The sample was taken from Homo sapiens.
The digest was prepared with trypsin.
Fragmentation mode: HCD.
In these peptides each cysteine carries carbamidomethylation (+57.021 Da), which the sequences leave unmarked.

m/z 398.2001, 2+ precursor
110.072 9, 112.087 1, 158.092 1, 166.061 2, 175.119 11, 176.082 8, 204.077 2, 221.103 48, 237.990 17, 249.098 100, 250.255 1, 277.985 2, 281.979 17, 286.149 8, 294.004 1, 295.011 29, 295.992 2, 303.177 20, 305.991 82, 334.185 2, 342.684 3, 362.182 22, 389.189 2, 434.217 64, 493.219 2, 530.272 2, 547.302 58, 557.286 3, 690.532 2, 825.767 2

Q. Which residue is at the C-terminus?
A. That is arginine (R).

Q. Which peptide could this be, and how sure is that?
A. (-17.03)-QHIMQR (0.99)

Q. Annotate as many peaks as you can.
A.
ion	m/z
b2	249.10
y3	434.22
y4	547.30
a2	221.10
b3	362.18
y2	303.18
y1	175.12
imm(H)	110.07
y2-NH3	286.15
y5(2+)	342.68
y4-NH3	530.27
a3	334.19
b4	493.22
y1-NH3	158.09
imm(R-NH3)	112.09

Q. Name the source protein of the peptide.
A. Glutaminyl-peptide cyclotransferase (QPCT, Q16769), residues 89 to 94.

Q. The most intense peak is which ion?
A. You are looking at b2 at m/z 249.098, which corresponds to the first 2 residues (QH), charge 1+.